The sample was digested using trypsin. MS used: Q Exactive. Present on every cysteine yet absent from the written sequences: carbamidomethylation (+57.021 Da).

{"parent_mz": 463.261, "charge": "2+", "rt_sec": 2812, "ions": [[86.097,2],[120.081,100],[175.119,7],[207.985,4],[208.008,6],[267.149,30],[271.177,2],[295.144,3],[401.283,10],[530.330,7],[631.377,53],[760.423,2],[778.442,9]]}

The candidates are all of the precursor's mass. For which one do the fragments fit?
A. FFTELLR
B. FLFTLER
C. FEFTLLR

Select A (FFTELLR).

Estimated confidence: 0.99
Labelled peaks: 175.119 (y1); 401.283 (y3); 530.330 (y4); 631.377 (y5); 778.442 (y6); 295.144 (b2); 271.177 (y2-NH3); 267.149 (a2); 86.097 (immonium L/I); 120.081 (immonium F)